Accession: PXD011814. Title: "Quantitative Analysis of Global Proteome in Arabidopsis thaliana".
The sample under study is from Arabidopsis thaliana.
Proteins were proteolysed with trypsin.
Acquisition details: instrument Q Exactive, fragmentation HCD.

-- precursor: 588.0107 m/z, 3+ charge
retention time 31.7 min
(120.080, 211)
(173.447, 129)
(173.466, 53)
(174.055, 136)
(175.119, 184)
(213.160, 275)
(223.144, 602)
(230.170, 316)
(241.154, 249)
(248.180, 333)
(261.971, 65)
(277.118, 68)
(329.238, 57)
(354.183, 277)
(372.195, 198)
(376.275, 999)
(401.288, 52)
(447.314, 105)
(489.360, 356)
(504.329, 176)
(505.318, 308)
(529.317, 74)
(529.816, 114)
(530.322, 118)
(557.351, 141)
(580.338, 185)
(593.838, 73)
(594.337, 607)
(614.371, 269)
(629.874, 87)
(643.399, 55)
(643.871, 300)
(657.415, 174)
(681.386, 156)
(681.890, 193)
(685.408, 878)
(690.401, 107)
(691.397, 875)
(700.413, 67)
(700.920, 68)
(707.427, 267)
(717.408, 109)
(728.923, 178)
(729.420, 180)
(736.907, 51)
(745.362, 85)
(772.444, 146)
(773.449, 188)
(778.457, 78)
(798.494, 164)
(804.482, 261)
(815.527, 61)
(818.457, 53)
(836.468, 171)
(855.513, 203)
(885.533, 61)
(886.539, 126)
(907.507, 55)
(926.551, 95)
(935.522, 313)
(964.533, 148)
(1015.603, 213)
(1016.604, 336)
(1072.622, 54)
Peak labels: 376.275: y1, 489.360: y2, 707.427: y3, 836.468: y4, 907.507: y5, 964.533: y6, 329.238: b1, 557.351: b3, 614.371: b4, 685.408: b5, 798.494: b6, 855.513: b7, 926.551: b8, 690.401: y3-NH3, 818.457: y4-H2O, 594.337: y9-H2O++, 657.415: a5, 230.170: tag ion
Candidates, best first:
1. [TMT6plex]-VIDGAIGAEW[Dioxidation]LK[TMT6plex] - fairly high
Formula: C75[13C]8H134N16[15N]2O23
Calculated mass: 1761.0078 Da
Bond coverage: 10 of 11
Observed mass: 1761.010 Da
Residues whose order the peaks leave open: I2-D3